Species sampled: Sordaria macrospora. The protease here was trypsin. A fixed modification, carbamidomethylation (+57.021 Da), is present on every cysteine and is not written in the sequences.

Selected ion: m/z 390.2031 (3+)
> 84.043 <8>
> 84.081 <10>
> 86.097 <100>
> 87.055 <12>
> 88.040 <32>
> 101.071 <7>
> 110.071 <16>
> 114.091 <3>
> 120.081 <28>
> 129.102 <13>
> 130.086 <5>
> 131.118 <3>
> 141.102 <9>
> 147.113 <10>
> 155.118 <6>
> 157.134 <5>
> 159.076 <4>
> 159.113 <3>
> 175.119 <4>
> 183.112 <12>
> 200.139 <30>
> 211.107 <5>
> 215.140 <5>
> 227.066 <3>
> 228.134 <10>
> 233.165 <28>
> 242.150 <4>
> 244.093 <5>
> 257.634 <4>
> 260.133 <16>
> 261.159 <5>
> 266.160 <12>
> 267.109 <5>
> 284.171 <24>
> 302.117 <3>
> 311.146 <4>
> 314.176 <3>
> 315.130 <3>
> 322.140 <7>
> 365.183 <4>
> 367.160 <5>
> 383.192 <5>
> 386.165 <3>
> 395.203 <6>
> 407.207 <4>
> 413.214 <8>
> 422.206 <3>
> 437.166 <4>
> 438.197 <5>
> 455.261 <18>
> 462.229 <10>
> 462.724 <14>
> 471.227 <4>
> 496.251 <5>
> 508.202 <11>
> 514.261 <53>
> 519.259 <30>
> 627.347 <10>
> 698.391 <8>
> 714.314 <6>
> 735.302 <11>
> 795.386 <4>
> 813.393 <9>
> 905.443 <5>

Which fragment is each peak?
84.04 = Imm-E-H2O, 84.08 = Imm-K-NH3, 86.10 = Imm-L/I, 87.06 = a(1), 88.04 = Imm-D, 101.07 = Imm-Q, 110.07 = Imm-H, 129.10 = y(1)-H2O, 130.09 = y(1)-NH3, 147.11 = y(1), 200.14 = a(2), 211.11 = b(2)-NH3, 215.14 = int IT, 228.13 = b(2), 242.15 = int LQ, 244.09 = int QD, 257.63 = y(4)++, 266.16 = y(2)-H2O, 267.11 = int EH, 284.17 = y(2), 314.18 = y(5)++, 315.13 = int QDA, 395.20 = y(3)-H2O, 407.21 = y(7)++, 413.21 = y(3), 462.23 = y(8)-H2O++, 462.72 = y(8)-NH3++, 496.25 = y(4)-H2O, 514.26 = y(4), 627.35 = y(5)

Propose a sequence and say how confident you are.
NLQDAITEHK
Match probability: 0.99

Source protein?
PCI domain-containing protein (SMACR_06143, A0A8S8ZEF2), residues 38 to 47.

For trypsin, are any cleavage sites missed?
No missed cleavages.

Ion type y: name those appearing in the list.
y1, y2, y3, y4, y5 and y7.

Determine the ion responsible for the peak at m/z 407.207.
The ion y(7)++ accounts for m/z 407.207: the last 7 residues (DAITEHK), charge 2+.